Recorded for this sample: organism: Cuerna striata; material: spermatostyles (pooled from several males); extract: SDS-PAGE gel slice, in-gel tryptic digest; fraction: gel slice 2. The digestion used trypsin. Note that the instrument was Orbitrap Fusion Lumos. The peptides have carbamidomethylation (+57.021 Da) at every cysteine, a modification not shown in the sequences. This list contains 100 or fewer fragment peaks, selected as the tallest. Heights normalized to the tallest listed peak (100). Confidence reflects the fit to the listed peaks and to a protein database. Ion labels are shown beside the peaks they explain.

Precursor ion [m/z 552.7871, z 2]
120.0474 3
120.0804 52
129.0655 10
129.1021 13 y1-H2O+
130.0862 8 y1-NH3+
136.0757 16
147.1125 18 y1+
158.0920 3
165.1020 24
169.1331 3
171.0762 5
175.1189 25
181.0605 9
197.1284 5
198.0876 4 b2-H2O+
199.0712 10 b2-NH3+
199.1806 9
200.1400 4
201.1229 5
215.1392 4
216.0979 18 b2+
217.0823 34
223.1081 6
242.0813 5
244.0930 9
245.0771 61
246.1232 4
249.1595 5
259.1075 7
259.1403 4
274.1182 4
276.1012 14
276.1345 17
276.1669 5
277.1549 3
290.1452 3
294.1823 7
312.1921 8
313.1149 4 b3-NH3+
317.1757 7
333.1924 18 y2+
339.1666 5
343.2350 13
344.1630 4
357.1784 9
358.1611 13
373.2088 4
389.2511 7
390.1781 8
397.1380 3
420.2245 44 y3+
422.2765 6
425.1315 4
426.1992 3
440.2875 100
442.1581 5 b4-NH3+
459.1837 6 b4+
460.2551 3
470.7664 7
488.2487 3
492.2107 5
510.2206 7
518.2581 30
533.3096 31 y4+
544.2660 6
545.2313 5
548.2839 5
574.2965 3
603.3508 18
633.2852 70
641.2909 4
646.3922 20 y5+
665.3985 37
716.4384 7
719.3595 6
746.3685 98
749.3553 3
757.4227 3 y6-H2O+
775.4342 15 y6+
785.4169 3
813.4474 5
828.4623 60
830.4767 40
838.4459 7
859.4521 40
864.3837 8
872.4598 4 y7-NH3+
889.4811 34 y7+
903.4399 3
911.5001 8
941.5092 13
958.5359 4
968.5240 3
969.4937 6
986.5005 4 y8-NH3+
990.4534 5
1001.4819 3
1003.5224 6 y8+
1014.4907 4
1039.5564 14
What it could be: {"TNNEIISWK": "near certain, 99%"}
Modifications: none
Molecular formula: C49H77N13O16
Error: -1.3 ppm
Cleavages seen: 8 of 8
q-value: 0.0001
Measured neutral mass: 1103.560 Da
Stretches of unproven order: none
Likely also present: DEIIDEVDR (2+, m/z 552.26): y1+ 175.1189, b2+ 245.0771, y2+ 290.1452, b3+ 358.1611, y4+ 518.2581, y5+ 633.2852, y6+ 746.3685, y7+ 859.4521